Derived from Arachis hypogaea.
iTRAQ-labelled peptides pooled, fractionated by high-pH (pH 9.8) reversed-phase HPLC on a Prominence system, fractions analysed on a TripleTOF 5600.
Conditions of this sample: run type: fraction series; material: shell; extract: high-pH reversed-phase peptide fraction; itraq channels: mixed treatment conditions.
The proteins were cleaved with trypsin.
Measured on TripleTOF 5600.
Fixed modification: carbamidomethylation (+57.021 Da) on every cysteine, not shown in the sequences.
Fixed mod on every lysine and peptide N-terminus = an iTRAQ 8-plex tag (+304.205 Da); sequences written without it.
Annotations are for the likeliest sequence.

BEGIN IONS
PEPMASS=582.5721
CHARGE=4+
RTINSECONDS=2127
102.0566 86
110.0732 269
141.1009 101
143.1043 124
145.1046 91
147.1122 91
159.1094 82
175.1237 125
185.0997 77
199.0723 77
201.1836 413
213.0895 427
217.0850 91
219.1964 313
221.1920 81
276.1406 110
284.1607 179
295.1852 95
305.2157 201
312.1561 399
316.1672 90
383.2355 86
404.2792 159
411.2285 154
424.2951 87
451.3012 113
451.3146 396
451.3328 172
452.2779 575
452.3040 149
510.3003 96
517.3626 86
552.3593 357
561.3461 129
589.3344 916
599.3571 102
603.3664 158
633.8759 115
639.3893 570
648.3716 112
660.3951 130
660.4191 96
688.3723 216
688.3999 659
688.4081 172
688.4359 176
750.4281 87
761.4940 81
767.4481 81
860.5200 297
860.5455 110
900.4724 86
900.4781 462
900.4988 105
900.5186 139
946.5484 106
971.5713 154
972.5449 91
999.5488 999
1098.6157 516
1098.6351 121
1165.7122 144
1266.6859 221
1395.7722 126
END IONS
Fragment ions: 451.31 (y1); 552.36 (y2); 639.39 (y3); 767.45 (y4); 452.28 (b1); 589.33 (b2); 688.41 (b3); 900.48 (b5); 999.55 (b6); 1098.62 (b7); 750.43 (y4-NH3); 1266.69 (b9-H2O); 561.35 (a2); 660.42 (a3); 110.07 (immonium H)
Possible peptides:
1) FHVPDVVVSEFQSTK, probability 99%
Modifications: only the fixed ones; Elemental formula: C93[13C]14H167N25[15N]2O30; Monoisotopic mass: 2326.2783 Da; Precursor error: -8.1 ppm; Intensity explained: 44%; Observed mass: 2326.259 Da